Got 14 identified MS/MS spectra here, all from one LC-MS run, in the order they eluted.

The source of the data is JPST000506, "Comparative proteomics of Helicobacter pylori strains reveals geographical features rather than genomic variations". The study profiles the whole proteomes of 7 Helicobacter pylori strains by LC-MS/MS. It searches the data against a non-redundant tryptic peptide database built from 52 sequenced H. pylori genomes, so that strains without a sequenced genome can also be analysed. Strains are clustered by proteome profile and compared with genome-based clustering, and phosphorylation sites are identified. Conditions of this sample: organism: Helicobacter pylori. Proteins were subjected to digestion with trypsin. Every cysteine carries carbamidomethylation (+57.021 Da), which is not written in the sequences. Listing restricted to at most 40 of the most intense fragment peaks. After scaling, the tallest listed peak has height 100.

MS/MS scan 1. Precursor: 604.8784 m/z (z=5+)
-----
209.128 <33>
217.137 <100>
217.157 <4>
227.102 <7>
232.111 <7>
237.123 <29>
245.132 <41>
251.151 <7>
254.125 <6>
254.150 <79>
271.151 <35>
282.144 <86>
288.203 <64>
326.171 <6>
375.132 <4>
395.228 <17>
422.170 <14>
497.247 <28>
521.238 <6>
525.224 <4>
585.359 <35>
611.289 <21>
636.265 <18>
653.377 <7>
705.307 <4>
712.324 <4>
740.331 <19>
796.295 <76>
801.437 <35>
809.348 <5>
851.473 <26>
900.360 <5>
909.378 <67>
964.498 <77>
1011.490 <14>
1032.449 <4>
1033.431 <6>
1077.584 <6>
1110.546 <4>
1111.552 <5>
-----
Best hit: RNPENECVNCLHCVQVCPTHIDIR - 90%
Calculated mass: 3019.3633 Da; Order taken from the database: R1-N2, P3-E4, V8-C17, P18-T19, H20-D22, I23-R24
Annotated peaks: b2-NH3 (254.125) | b2 (271.151) | y2 (288.203) | b4 (497.247) | internal NCLH (525.224) | b5 (611.289) | y5 (653.377) | b6 (740.331) | y7 (851.473) | b7 (900.360)

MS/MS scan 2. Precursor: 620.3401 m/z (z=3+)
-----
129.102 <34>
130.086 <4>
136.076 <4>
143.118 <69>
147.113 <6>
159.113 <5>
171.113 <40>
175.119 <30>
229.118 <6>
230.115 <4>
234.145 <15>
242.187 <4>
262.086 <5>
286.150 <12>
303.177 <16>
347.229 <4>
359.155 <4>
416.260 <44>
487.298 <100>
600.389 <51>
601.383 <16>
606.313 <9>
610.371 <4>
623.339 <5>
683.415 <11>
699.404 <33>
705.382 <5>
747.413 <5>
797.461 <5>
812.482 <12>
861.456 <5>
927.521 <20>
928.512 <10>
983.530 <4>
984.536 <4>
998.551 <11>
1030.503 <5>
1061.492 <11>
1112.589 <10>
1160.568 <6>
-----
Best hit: KLTQEVIDANM[+15.9949]LAIQR - 99%
Calculated mass: 1857.9982 Da; Order taken from the database: K1-L2, T3-V6
Annotated peaks: y1 (175.119) | internal EV (229.118) | internal TQ (230.115) | b2 (242.187) | internal NM[+15.9949] (262.086) | y2-NH3 (286.150) | y2 (303.177) | internal TQE (359.155) | y3 (416.260) | y4 (487.298) | y5 (600.389) | y6-CH4SO (683.415) | b6 (699.404) | y6 (747.413) | y7-CH4SO (797.461) | b7 (812.482) | y7 (861.456) | b8 (927.521) | y9-CH4SO (983.530) | y9-CH4SO 13C (984.536) | b9 (998.551) | y9-NH3 (1030.503) | b10 (1112.589)

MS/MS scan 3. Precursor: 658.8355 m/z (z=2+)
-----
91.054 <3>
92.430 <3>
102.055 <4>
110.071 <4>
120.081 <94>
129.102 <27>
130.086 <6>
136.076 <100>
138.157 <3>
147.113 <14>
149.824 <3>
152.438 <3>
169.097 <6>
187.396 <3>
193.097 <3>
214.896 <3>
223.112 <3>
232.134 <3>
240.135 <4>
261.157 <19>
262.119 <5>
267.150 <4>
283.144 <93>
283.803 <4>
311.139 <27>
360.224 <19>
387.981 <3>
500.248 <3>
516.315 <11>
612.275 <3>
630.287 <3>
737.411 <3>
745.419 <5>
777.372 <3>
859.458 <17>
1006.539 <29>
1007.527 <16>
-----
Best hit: YFFNTQGVVNK - 99%
Calculated mass: 1315.6561 Da; Protein match: UDP-N-acetylglucosamine--N-acetylmuramyl-(pentapeptide) pyrophosphoryl-undecaprenol N-acetylglucosamine transferase (murG, O25770); Order taken from the database: Y1-F2, T5-Q6, G7-V8
Annotated peaks: imm. F (120.081) | y1-H2O (129.102) | y1-NH3 (130.086) | imm. Y (136.076) | y1 (147.113) | y2 (261.157) | internal FN (262.119) | a2 (283.144) | b2 (311.139) | y3 (360.224) | y5 (516.315) | y7 (745.419) | y8 (859.458) | y9 (1006.539)

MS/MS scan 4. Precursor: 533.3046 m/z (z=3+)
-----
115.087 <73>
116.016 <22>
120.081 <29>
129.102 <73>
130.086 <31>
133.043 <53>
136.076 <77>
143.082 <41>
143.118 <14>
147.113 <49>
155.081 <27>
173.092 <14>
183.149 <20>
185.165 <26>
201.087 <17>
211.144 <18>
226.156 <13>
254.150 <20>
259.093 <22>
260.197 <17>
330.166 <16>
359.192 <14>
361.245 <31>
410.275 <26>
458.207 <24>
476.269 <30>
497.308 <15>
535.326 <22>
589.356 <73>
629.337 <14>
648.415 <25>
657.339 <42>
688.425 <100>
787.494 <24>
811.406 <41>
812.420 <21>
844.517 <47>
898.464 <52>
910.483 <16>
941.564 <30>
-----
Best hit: KAPLSCPGVVLDTLK - 99%
Calculated mass: 1596.8909 Da; Order taken from the database: K1-L4
Annotated peaks: y1-H2O (129.102) | y1-NH3 (130.086) | imm. C(cam) (133.043) | y1 (147.113) | internal PG (155.081) | internal PL-CO (183.149) | internal PL (211.144) | internal PGV (254.150) | y2 (260.197) | internal LDT (330.166) | y3 (361.245) | b4 (410.275) | internal PLSC (458.207) | y4 (476.269) | b5 (497.308) | y5 (589.356) | b6 (657.339) | y6 (688.425) | y7 (787.494) | b8 (811.406) | y8 (844.517) | b9 (910.483) | y9 (941.564)

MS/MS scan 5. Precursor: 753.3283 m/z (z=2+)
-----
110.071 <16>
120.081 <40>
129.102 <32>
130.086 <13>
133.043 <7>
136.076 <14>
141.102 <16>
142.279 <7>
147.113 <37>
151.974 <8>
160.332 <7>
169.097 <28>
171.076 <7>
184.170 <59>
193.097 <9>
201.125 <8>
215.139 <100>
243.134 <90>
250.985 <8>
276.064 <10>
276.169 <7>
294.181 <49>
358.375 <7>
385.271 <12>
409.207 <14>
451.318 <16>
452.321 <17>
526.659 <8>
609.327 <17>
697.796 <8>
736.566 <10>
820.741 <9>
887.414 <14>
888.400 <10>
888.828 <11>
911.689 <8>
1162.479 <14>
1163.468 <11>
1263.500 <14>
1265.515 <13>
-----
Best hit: LETDCDYSIDFK - 99%
Calculated mass: 1504.6392 Da; Order taken from the database: L1-E2, D4-C5, D6-Y7, S8-I9
Annotated peaks: imm. F (120.081) | y1-H2O (129.102) | y1-NH3 (130.086) | imm. C(cam) (133.043) | imm. Y (136.076) | y1 (147.113) | internal SI (201.125) | a2 (215.139) | b2 (243.134) | internal DC (276.064) | y2-H2O (276.169) | y2 (294.181) | y3 (409.207) | y5 (609.327) | y7 (887.414) | y9 (1162.479) | y10 (1263.500)

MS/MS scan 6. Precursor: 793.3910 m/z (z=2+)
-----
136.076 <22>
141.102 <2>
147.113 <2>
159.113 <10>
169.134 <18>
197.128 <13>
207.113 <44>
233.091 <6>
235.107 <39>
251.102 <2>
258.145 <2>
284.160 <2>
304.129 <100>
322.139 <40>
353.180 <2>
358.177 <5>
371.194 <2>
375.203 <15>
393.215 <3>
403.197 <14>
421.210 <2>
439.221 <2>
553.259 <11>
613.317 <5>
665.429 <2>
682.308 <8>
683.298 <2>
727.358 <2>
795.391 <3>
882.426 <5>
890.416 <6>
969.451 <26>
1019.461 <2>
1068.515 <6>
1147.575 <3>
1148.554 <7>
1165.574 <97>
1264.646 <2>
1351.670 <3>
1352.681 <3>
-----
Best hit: AYSVPVSSLENYEK - 99%
Calculated mass: 1584.7672 Da; Order taken from the database: A1-Y2, Y12-E13
Annotated peaks: imm. Y (136.076) | y1 (147.113) | internal VP-CO (169.134) | internal VP (197.128) | a2 (207.113) | internal YS-H2O (233.091) | b2 (235.107) | internal YS (251.102) | y2-H2O (258.145) | internal SVP (284.160) | b3-H2O (304.129) | b3 (322.139) | internal PVSS (371.194) | a4 (393.215) | b4-H2O (403.197) | b4 (421.210) | y3 (439.221) | y4 (553.259) | internal PVSSLE (613.317) | y5 (682.308) | y6 (795.391) | y7 (882.426) | y8 (969.451) | y9 (1068.515) | b11 (1147.575) | y10-NH3 (1148.554) | y10 (1165.574) | y11 (1264.646) | y12 (1351.670) | y12 13C (1352.681)

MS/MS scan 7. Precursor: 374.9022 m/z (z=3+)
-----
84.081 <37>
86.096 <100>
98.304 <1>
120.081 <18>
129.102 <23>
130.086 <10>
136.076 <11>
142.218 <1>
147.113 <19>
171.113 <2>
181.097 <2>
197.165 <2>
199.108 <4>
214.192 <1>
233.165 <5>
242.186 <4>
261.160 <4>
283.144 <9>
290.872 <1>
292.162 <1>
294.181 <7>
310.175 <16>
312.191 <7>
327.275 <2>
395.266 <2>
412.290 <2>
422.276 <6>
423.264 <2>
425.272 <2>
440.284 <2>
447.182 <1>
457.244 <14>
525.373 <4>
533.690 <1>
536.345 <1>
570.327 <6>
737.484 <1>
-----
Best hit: KIPTLIFYK - 99%
Calculated mass: 1121.6849 Da; Order taken from the database: K1-I2, P3-T4
Annotated peaks: imm. K-NH3 (84.081) | imm. L/I (86.096) | imm. F (120.081) | y1-H2O (129.102) | y1-NH3 (130.086) | imm. Y (136.076) | y1 (147.113) | internal PT-CO (171.113) | internal PT-H2O (181.097) | internal PT (199.108) | a2 (214.192) | internal IF-CO (233.165) | b2 (242.186) | internal IF (261.160) | y2-H2O (292.162) | internal IPT-H2O (294.181) | y2 (310.175) | internal IPT (312.191) | a4 (412.290) | b4-H2O (422.276) | b4-NH3 (423.264) | internal IPTL (425.272) | b4 (440.284) | y3 (457.244) | b5-NH3 (536.345) | y4 (570.327)

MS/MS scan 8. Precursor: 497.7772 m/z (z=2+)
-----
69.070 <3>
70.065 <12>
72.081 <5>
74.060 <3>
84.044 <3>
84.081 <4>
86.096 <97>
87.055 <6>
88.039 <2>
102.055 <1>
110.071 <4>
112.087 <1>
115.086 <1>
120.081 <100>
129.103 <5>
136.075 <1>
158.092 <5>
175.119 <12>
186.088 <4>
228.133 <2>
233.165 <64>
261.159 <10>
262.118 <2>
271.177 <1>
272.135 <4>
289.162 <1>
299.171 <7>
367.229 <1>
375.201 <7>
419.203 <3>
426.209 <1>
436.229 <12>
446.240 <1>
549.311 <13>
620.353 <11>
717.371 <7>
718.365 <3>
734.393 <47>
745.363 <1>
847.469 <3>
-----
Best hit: FINALFNR - 99%
Calculated mass: 993.5396 Da; Order taken from the database: none
Annotated peaks: imm. L/I (86.096) | imm. N (87.055) | imm. R-NH3 (112.087) | imm. F (120.081) | y1-NH3 (158.092) | y1 (175.119) | internal NA (186.088) | internal IN (228.133) | a2 (233.165) | b2 (261.159) | internal FN (262.118) | y2-NH3 (272.135) | y2 (289.162) | internal INA (299.171) | b3 (375.201) | y3-NH3 (419.203) | y3 (436.229) | b4 (446.240) | y4 (549.311) | y5 (620.353) | y6-NH3 (717.371) | y6 (734.393) | y7 (847.469)

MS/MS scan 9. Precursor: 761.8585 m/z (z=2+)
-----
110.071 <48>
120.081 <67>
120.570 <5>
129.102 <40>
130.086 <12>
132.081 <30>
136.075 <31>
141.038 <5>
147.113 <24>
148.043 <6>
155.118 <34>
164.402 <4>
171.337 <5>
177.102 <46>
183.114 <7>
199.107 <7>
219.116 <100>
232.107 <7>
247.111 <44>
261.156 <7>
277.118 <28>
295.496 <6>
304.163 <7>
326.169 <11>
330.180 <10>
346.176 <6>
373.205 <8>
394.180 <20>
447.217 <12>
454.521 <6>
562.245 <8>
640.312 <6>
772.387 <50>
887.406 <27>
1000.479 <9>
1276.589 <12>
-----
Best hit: M[+15.9949]VFEIDPIDGENK - 99%
Calculated mass: 1521.7021 Da; Order taken from the database: M1-V2, P7-I8, G10-E11
Annotated peaks: imm. F (120.081) | y1-H2O (129.102) | y1-NH3 (130.086) | y1 (147.113) | b2-CH4SO (183.114) | a2 (219.116) | b2 (247.111) | y2 (261.156) | internal FE (277.118) | internal IDP (326.169) | b3-CH4SO (330.180) | b3 (394.180) | y4 (447.217) | y5 (562.245) | y7 (772.387) | y8 (887.406) | y9 (1000.479) | y11 (1276.589)

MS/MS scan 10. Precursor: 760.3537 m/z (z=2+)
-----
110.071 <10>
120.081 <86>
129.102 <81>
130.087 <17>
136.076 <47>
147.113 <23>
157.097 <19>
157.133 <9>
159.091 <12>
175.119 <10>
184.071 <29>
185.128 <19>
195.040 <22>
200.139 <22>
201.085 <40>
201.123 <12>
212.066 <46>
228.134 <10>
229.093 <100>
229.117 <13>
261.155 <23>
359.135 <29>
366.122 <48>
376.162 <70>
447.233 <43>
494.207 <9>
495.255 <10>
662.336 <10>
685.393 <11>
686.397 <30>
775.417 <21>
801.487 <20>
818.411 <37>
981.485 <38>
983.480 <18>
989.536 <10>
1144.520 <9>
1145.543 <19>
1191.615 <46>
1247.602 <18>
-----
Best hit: NNFYYGGSGIWNK - 99%
Calculated mass: 1518.6892 Da; Order taken from the database: G6-I10
Annotated peaks: imm. F (120.081) | y1-H2O (129.102) | y1-NH3 (130.087) | imm. Y (136.076) | y1 (147.113) | imm. W (159.091) | b2-NH3 (212.066) | b2 (229.093) | y2 (261.155) | b3-NH3 (359.135) | b3 (376.162) | y3 (447.233) | y8 (818.411) | y9 (981.485)

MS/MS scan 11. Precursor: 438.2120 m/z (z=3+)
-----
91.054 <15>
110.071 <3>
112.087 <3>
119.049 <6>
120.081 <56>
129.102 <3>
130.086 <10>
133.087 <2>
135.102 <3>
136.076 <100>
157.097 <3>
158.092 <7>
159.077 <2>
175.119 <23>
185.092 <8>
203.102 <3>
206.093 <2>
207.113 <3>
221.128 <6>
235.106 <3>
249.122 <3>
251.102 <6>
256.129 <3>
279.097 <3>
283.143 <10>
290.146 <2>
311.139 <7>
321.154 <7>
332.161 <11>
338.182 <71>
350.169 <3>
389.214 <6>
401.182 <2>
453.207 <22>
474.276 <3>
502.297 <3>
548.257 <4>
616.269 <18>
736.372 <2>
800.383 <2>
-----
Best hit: TTFYALYDYR - 99%
Calculated mass: 1311.6136 Da; Order taken from the database: A5-L6
Annotated peaks: imm. R-NH3 (112.087) | imm. F (120.081) | imm. Y (136.076) | y1-NH3 (158.092) | y1 (175.119) | b2-H2O (185.092) | b2 (203.102) | internal YA-CO (207.113) | internal TF-CO (221.128) | internal YA (235.106) | internal TF (249.122) | internal YD-CO (251.102) | internal YD (279.097) | internal FY-CO (283.143) | internal FY (311.139) | y2-NH3 (321.154) | b3-H2O (332.161) | y2 (338.182) | b3 (350.169) | y3 (453.207) | y4 (616.269) | y6 (800.383)

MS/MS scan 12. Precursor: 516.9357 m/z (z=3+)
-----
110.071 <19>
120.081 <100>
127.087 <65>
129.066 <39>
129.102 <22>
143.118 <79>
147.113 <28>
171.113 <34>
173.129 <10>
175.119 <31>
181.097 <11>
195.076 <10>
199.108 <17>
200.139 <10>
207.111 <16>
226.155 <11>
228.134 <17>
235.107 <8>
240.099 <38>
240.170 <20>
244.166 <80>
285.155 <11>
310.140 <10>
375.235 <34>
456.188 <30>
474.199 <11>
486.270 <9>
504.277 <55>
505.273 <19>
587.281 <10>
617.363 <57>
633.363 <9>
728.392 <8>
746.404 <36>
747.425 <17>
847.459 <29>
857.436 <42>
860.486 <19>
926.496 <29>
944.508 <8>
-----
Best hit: EQFSIPTEIETVR - 99%
Calculated mass: 1547.7831 Da; Order taken from the database: E1-I5, T11-V12
Annotated peaks: imm. F (120.081) | internal PT-CO (171.113) | y1 (175.119) | internal PT-H2O (181.097) | internal PT (199.108) | internal FS-CO (207.111) | internal FS (235.107) | b2-H2O (240.099) | y3 (375.235) | b4-H2O (474.199) | y4-H2O (486.270) | y4 (504.277) | b5-H2O (587.281) | y5 (617.363) | y6-H2O (728.392) | y6 (746.404) | y7 (847.459) | y8-H2O (926.496) | y8 (944.508)

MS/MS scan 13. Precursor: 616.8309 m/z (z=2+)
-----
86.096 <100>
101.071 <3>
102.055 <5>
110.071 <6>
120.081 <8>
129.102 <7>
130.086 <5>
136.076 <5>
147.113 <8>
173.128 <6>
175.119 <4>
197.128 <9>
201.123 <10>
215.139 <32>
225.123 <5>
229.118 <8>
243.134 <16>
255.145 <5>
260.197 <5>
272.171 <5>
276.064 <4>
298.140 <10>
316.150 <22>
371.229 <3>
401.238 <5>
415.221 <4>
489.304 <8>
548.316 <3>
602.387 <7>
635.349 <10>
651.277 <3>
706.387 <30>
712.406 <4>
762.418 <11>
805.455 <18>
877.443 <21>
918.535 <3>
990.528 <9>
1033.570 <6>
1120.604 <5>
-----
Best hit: ELIDCLTQLK - 99%
Calculated mass: 1231.6482 Da; Order taken from the database: E1-L2, T7-Q8
Annotated peaks: imm. L/I (86.096) | imm. Q (101.071) | a1 (102.055) | y1-H2O (129.102) | y1-NH3 (130.086) | y1 (147.113) | a2 (215.139) | b2-H2O (225.123) | internal ID (229.118) | b2 (243.134) | y2 (260.197) | internal DC (276.064) | y3-NH3 (371.229) | y4 (489.304) | y5 (602.387) | y6 (762.418) | y7 (877.443) | y8 (990.528)
Probably co-isolated: ISDLVASYLPR (2+), giving y1 (175.119) | b2 (201.123) | y2 (272.171) | b3 (316.150) | y4 (548.316) | y5 (635.349) | y6 (706.387) | y7 (805.455) | y8 (918.535) | y9 (1033.570) | y10 (1120.604)

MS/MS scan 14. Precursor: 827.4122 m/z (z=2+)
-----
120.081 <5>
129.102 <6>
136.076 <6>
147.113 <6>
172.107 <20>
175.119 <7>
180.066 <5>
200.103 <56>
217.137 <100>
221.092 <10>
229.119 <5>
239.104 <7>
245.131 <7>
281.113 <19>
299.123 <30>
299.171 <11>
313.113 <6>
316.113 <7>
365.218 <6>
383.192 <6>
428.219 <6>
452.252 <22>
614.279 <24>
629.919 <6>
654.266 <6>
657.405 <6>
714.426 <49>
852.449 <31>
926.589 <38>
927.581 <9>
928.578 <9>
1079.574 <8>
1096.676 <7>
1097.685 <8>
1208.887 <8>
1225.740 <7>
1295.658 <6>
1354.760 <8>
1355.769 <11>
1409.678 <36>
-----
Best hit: MIGGSENIESAISFAK - 90%
Calculated mass: 1652.8080 Da; Protein match: DNA repair protein RecN (recN, O25943); Order taken from the database: M1-I2, S5-E6, N7-I8, E9-I12, F14-A15
Annotated peaks: imm. F (120.081) | y1-H2O (129.102) | y1 (147.113) | a2 (217.137) | b2 (245.131) | y3 (365.218) | y4 (452.252) | y8 (852.449) | y10 (1079.574) | y12 (1295.658) | y14 (1409.678)